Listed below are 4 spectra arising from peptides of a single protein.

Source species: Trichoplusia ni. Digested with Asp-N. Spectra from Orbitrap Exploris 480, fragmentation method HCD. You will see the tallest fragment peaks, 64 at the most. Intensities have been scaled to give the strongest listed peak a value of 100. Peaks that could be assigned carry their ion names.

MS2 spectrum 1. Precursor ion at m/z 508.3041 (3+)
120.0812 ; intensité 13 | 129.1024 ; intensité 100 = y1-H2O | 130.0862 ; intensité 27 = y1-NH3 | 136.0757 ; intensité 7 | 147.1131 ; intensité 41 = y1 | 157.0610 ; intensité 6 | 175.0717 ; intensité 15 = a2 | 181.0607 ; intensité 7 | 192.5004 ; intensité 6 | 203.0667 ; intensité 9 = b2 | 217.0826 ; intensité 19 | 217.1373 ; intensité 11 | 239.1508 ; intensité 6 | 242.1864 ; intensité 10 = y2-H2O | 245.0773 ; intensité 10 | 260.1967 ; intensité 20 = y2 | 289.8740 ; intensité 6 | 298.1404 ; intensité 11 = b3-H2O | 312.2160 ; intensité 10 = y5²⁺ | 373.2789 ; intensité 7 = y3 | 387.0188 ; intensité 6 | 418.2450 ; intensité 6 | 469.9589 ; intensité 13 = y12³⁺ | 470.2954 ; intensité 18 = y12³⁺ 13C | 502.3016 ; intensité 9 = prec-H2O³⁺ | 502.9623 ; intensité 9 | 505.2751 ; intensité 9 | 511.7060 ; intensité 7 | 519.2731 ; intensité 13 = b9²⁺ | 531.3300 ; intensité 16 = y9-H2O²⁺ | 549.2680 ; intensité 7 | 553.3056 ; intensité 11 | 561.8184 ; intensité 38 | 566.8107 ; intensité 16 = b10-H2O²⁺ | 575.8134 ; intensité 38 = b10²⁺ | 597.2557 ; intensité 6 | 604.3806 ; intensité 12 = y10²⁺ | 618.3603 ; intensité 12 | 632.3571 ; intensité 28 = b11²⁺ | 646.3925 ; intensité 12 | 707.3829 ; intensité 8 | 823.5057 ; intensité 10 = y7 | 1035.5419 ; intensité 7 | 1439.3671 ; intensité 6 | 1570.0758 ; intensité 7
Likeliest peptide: DSLKQKAEHLIIK
How sure: 99%

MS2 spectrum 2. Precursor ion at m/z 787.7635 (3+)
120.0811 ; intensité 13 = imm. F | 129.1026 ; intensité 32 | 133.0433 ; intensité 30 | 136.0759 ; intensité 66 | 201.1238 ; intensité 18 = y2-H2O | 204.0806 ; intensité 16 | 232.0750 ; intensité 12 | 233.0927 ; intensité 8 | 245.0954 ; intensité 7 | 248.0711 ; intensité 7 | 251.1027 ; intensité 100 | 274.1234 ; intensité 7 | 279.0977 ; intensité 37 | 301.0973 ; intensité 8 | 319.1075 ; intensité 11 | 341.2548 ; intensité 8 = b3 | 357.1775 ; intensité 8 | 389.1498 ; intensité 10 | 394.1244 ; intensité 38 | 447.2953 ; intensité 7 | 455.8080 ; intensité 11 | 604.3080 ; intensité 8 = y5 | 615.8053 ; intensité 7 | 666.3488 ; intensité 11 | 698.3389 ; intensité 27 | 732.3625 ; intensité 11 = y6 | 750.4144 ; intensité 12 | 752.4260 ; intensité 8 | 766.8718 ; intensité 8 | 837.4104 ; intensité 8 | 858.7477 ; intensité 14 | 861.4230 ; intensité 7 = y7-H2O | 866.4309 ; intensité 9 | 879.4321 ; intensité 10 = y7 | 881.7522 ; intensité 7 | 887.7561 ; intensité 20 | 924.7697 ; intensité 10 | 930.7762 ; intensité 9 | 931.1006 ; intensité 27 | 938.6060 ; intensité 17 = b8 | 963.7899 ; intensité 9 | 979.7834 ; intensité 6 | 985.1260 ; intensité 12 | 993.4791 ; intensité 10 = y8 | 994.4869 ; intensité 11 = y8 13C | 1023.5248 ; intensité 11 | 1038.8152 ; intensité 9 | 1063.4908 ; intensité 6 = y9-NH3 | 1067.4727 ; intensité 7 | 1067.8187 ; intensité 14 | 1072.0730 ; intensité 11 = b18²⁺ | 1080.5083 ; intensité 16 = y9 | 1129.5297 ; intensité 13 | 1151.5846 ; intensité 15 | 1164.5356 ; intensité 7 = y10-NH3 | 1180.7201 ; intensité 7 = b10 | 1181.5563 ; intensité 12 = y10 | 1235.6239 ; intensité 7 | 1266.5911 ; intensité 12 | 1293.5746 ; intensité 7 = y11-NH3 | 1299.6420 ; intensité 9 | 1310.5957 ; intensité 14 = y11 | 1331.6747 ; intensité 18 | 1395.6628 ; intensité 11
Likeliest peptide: KIVKLNELLETSNFQNRDLS
How sure: 99%

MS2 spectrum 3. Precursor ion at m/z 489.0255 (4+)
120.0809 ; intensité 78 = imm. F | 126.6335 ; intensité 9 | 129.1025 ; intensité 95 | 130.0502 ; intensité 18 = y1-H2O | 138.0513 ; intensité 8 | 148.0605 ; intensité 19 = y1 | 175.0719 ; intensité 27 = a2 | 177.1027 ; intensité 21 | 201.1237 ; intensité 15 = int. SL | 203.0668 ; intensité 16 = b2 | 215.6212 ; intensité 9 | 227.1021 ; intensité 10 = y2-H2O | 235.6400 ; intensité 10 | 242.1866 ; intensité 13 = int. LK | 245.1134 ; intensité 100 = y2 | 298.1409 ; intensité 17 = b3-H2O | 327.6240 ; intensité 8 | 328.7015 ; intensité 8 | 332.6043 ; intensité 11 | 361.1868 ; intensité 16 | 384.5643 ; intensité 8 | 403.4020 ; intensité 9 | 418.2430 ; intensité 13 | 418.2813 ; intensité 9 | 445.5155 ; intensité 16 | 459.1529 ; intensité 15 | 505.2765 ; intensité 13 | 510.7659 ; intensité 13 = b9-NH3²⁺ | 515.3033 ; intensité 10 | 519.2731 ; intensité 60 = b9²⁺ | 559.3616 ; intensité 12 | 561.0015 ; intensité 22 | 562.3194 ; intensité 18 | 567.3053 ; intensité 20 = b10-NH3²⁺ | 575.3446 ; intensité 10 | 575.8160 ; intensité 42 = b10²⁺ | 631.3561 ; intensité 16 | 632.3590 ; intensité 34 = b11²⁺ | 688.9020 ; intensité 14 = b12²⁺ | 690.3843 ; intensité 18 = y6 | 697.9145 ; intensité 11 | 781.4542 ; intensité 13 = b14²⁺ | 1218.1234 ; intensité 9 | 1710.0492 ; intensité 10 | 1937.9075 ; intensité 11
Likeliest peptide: DSLKQKAEHLIIKGFPE
How sure: 99%

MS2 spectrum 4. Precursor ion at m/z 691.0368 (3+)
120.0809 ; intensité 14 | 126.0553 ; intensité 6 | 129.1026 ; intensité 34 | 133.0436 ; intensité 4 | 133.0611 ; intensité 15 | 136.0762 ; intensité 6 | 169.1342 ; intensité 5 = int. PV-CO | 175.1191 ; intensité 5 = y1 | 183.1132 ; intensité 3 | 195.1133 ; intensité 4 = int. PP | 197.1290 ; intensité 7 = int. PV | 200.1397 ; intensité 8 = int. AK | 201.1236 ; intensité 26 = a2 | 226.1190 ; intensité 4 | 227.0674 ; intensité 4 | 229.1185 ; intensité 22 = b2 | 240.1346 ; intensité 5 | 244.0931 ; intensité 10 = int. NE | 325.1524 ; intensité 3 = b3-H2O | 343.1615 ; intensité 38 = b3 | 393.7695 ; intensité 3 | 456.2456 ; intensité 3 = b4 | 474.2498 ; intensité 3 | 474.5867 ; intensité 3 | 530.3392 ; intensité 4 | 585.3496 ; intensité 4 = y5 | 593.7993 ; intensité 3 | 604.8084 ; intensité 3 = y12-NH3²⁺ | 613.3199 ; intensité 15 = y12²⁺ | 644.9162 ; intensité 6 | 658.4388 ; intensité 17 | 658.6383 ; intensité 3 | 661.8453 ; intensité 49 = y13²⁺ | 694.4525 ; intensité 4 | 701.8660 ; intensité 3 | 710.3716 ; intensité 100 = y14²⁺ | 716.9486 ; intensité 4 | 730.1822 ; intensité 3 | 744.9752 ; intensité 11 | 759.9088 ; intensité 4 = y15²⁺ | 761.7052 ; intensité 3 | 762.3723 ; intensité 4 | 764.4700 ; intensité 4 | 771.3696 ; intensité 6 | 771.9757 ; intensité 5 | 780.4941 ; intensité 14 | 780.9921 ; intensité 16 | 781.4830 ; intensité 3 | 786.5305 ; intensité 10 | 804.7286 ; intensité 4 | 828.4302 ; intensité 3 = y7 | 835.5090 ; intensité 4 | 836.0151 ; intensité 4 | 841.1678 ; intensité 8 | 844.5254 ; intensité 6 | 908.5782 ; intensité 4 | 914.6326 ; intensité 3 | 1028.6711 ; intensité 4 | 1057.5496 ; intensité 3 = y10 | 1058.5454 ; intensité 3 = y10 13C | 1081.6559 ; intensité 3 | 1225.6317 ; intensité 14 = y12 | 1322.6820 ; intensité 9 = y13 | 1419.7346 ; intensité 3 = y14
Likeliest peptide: DLNIPVPPPASAANEPNAKR
How sure: 99%

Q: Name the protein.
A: Proteasome activator complex subunit 3 isoform X1 (LOC113498463, A0A7E5W0X8).

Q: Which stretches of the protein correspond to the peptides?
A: DSLKQKAEHLIIK (19-31), DSLKQKAEHLIIKGFPE (19-35), KIVKLNELLETSNFQNRDLS (36-55), DLNIPVPPPASAANEPNAKR (60-79).

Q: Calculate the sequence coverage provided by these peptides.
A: 57 of its 251 residues (23%).